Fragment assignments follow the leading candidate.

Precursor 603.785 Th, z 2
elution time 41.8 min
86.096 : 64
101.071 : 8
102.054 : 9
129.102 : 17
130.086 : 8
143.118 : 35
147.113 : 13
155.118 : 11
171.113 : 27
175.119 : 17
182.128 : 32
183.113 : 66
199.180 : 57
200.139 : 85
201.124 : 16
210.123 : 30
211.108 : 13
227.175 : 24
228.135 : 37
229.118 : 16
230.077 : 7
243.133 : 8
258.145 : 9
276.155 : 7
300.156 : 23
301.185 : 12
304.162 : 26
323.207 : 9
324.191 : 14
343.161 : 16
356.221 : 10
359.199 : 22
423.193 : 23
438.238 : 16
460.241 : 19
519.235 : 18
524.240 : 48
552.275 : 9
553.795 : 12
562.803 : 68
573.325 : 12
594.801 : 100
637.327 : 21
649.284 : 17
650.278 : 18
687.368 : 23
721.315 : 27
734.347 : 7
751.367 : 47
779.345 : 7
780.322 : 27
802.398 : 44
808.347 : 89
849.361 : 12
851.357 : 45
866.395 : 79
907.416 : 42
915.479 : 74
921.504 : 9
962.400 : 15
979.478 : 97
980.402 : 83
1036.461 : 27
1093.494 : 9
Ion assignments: [(175.119, "y1"), (519.235, "y4"), (650.278, "y5"), (721.315, "y6"), (808.347, "y7"), (907.416, "y8"), (1036.461, "y9"), (171.113, "b2"), (300.156, "b3"), (143.118, "a2"), (258.145, "internal VSA"), (86.096, "immonium L/I"), (102.054, "immonium E")]
Plausible peptides: {"GIEVSAMC(+57.02)PSR": 0.99}
Modified residues: carbamidomethylation on C8
Formula: C48H83N15O17S2
Monoisotopic mass: 1205.5533 Da
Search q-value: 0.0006
Organism: Toxoplasma gondii

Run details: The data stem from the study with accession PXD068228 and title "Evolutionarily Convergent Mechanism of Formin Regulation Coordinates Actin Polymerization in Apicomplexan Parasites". Source organism: Toxoplasma gondii ME49. For digestion, trypsin was used. The peptides were measured on Orbitrap Eclipse.